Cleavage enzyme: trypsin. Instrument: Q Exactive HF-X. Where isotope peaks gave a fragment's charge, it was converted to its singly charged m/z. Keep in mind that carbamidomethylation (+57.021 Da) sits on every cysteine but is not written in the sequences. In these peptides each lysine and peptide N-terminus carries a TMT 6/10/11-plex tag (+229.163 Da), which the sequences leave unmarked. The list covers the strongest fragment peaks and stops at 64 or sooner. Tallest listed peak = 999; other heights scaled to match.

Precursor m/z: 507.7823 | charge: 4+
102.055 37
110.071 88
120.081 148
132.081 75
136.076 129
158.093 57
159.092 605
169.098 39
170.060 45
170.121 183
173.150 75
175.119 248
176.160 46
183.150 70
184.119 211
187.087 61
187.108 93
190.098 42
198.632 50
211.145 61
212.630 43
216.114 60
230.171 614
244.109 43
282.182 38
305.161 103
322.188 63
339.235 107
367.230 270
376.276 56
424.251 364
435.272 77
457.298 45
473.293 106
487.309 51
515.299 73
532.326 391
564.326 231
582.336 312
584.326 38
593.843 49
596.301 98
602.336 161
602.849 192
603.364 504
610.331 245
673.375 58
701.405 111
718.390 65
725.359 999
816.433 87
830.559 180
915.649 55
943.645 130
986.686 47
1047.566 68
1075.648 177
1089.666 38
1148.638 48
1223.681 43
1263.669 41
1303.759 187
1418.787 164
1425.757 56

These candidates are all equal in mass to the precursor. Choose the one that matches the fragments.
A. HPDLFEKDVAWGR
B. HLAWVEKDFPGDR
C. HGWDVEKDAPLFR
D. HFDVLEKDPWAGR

Best fit: C
Matched b and y fragment ions: 3 for A, 3 for B, 17 for C and 3 for D.

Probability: 99%
Assignments: imm E 102.055 | imm H 110.071 | imm F 120.081 | y1-NH3+ 158.093 | imm W 159.092 | internal AP 169.098 | y1+ 175.119 | internal PL-CO 183.150 | b1++ 184.119 | internal PL 211.145 | b2++ 212.630 | internal GW-CO 216.114 | whole tag 230.171 | internal GW 244.109 | internal APL 282.182 | y2-NH3+ 305.161 | y2+ 322.188 | a1+ 339.235 | b1+ 367.230 | b2+ 424.251 | y3+ 435.272 | internal KD 473.293 | internal EK 487.309 | y4-NH3+ 515.299 | y4+ 532.326 | a3+ 582.336 | internal EKD-H2O 584.326 | y8-H2O++ 593.843 | internal EKD 602.336 | y8++ 602.849 | y5+ 603.364 | b3+ 610.331 | internal EKDA 673.375 | internal DVEK 701.405 | y6+ 718.390 | b4+ 725.359 | y7+ 1075.648 | y9+ 1303.759 | y10+ 1418.787 | b8+ 1425.757